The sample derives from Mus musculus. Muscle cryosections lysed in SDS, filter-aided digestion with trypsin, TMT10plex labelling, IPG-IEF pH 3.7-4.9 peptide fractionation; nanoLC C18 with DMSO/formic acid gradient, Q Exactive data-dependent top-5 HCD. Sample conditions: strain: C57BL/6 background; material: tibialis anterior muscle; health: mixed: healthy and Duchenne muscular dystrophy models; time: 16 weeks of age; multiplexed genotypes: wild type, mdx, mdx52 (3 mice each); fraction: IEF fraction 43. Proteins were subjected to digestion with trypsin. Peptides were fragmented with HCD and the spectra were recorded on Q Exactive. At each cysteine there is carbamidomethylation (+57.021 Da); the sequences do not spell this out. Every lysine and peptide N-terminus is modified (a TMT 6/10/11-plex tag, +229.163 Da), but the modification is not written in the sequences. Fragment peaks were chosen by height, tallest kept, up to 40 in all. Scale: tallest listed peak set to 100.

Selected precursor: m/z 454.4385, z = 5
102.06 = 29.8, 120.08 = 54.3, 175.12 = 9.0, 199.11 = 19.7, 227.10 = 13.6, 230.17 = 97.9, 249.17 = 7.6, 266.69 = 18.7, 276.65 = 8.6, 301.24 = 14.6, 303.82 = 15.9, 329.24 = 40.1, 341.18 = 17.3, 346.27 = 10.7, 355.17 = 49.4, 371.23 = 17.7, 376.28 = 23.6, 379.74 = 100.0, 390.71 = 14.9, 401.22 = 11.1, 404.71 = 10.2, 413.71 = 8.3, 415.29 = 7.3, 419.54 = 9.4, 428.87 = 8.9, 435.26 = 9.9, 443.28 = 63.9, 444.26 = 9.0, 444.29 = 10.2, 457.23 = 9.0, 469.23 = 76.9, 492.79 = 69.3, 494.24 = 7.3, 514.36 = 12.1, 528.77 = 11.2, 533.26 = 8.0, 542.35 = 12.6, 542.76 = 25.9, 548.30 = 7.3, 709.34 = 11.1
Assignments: 376.28 y1 +K, 266.69 y2++ +R, 379.74 y4++ +PE, 444.26 y5++ +E, 492.79 y6++ +P, 329.24 b1 +V, 443.28 b2 +N, 542.35 b3 +V, 709.34 b4 +E[Cation:Ca], 371.23 y4-NH3++, 435.26 y5-H2O++, 548.30 y7-H2O++, 301.24 a1, 415.29 a2, 514.36 a3, 199.11 internal EP-CO, 227.10 internal EP, 102.06 immonium E, 120.08 immonium F, 230.17 intact tag
Best match: VNVEVEFAEPEPERK and a calcium ion in place of two protons (+37.947 Da), position not fixed by the fragments
Match confidence: 0.90
Protein match: Titin (Ttn, A2ASS6)
Protein's organism: Mus musculus